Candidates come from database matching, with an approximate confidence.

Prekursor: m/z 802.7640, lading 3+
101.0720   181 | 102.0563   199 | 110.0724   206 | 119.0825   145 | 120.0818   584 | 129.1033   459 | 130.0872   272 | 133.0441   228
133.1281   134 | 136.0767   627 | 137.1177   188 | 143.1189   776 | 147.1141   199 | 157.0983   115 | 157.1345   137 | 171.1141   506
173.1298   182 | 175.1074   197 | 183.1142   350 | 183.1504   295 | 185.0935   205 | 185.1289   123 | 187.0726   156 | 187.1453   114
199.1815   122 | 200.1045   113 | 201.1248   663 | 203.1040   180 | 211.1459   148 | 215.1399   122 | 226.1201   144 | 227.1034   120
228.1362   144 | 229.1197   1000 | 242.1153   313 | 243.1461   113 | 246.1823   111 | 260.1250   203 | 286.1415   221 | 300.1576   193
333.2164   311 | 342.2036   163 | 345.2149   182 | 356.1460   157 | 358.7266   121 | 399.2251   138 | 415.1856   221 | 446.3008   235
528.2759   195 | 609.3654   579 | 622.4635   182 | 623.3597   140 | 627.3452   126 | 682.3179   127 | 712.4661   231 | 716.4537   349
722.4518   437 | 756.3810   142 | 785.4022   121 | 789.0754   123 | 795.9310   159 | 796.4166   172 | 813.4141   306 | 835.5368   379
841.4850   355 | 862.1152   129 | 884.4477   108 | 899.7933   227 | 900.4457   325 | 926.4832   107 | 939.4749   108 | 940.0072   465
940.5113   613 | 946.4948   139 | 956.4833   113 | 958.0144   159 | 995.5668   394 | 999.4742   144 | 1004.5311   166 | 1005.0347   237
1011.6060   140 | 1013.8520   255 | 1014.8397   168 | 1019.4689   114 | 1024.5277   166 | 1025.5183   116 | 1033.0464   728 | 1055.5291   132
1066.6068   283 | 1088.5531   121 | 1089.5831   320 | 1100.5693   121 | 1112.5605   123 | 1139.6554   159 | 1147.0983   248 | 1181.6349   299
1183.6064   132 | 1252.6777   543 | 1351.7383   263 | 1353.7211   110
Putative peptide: LDLGEGDLNKVADAC[+57.0215]LIYLSVK, 0.99
Modifications: carbamidomethylation on C15 | Elemental formula: C106H176N26O35S | Calculated monoisotopic mass: 2405.2512 Da | Intensity explained: 57% | Protein: TELO2-interacting protein 1 homolog (TTI1, O43156) | Location: 997-1018 | Protein's organism: Homo sapiens
Peak annotations: 147.1141 [y1] | 246.1823 [y2] | 333.2164 [y3] | 446.3008 [y4] | 609.3654 [y5] | 722.4518 [y6] | 835.5368 [y7] | 995.5668 [y8] | 1066.6068 [y9] | 1181.6349 [y10] | 1252.6777 [y11] | 1351.7383 [y12] | 940.0072 [y17 2+] | 1004.5311 [y18 2+] | 1033.0464 [y19 2+] | 1089.5831 [y20 2+] | 1147.0983 [y21 2+] | 229.1197 [b2] | 342.2036 [b3] | 399.2251 [b4] | 528.2759 [b5] | 813.4141 [b8] | 129.1033 [y1-H2O] | 130.0872 [y1-NH3] | 215.1399 [y4-NH3 2+] | 1024.5277 [y19-NH3 2+] | 682.3179 [b7-H2O] | 201.1248 [a2] | 143.1189 [LG-CO internal] | 171.1141 [LG internal] | 187.0726 [GE internal] | 228.1362 [LN internal] | 243.1461 [NK internal] | 286.1415 [DLG internal] | 300.1576 [LGE internal] | 415.1856 [DLGE internal] | 102.0563 [immonium E] | 133.0441 [immonium C(cam)] | 136.0767 [immonium Y] | 940.5113 [y17 2+ isotope] | 1005.0347 [y18 2+ isotope]

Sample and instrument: Sample species: Homo sapiens. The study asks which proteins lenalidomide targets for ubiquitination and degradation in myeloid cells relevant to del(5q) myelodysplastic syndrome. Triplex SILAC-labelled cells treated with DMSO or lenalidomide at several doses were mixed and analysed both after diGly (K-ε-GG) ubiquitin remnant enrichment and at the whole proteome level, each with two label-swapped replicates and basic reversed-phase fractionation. Sample details: extract: whole proteome; method: triplex SILAC (light/medium/heavy), basic reversed-phase fractionation, Q Exactive; silac mix: light DMSO, medium lenalidomide 1 uM, heavy lenalidomide 10 uM; fraction: 17. Proteolysis was carried out with trypsin. Fragment ions were generated by HCD.